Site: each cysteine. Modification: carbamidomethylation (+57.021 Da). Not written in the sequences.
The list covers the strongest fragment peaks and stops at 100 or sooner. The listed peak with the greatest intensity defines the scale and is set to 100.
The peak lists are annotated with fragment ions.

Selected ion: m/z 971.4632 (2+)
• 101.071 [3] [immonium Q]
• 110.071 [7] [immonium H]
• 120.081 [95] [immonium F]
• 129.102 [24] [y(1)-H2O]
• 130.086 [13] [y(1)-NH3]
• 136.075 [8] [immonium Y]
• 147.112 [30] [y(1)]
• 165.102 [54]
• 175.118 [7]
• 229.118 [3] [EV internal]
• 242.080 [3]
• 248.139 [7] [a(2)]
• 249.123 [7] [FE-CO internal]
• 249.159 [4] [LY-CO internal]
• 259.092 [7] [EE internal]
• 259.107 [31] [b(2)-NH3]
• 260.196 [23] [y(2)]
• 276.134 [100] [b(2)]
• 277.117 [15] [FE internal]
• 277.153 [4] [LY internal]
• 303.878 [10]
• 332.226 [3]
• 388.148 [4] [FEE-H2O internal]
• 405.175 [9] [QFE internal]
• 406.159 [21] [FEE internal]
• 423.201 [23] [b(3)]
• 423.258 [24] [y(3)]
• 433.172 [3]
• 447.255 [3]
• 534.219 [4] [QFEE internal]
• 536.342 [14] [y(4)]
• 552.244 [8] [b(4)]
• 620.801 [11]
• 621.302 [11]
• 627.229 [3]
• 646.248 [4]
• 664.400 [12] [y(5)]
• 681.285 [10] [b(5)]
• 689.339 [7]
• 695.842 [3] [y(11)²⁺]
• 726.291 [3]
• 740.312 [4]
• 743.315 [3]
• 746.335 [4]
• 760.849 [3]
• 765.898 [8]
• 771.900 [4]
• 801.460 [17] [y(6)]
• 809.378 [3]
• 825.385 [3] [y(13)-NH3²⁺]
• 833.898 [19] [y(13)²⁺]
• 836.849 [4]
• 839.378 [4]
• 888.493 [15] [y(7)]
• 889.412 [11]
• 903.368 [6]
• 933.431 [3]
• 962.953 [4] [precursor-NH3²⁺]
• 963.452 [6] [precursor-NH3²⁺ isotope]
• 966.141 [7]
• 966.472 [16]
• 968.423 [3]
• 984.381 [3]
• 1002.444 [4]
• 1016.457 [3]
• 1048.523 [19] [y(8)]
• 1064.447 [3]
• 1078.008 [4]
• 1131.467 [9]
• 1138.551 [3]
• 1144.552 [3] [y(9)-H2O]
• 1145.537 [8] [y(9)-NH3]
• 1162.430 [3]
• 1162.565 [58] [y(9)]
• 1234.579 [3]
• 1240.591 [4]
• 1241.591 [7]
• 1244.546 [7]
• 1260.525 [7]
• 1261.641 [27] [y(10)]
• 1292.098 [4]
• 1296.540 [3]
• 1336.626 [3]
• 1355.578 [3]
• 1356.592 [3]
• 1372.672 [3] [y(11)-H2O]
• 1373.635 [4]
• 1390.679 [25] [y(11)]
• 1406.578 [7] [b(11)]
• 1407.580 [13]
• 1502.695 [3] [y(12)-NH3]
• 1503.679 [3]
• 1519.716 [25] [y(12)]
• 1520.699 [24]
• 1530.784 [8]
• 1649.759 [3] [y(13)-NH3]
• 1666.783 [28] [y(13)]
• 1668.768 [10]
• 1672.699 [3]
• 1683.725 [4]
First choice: FQFEEVNCSHQLYIK, probability 0.99
Modifications: only the fixed ones | Formula: C88H128N22O26S | Calculated monoisotopic mass: 1940.9091 Da | Explained intensity: 69% | Cleavages seen: 13 of 14 | Protein's organism: Homo sapiens | Observed mass: 1940.912 Da

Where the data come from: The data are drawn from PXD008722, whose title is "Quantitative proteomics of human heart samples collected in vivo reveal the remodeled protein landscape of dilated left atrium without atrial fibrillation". The biological source of the sample is Homo sapiens. Conditions of this sample: material: right atrium biopsy; clinical group: mitral valve regurgitation; fraction: 8. Proteolytic enzyme: trypsin. Instrument used: Q Exactive. Fragmentation used: HCD.